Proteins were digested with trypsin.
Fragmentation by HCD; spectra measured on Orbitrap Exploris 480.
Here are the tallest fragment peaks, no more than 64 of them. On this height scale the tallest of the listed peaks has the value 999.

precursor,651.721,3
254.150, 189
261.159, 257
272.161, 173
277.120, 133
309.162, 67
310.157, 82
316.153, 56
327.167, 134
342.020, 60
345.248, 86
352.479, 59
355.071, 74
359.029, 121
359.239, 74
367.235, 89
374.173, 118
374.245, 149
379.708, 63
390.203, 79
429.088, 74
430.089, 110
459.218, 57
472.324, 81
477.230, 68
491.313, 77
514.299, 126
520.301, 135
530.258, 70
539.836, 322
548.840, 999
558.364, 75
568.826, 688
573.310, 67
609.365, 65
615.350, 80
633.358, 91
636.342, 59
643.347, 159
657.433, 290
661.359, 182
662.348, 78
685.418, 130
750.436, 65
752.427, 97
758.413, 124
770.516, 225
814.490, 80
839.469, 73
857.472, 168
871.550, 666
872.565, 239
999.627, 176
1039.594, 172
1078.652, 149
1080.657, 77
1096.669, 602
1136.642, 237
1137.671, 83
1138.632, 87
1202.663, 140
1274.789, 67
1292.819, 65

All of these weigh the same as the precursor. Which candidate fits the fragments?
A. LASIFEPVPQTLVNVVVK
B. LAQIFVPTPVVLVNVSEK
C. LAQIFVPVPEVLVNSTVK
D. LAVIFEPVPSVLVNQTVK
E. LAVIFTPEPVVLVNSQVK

A
The b and y ion matches total 13 for A, 0 for B, 0 for C, 0 for D and 1 for E.

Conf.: confident, 99%
Fragment ions: y10^2 548.84; y8 871.55; y10 1096.67; y10-H2O^2 539.84; y6 657.43; internal IF 261.16; y7 770.52; b3-H2O 254.15; b6 661.36; y9 999.63; b3 272.16; b8 857.47; b6-H2O 643.35; y10-H2O 1078.65; internal PQT 327.17; internal FE 277.12; b5-H2O 514.30; b7 758.41; internal FEP 374.17; a6 633.36; b4-H2O 367.24; y3 345.25; internal IFE 390.20; y9-H2O^2 491.31; y5 558.36; b8-H2O 839.47; y12-H2O 1274.79; y12 1292.82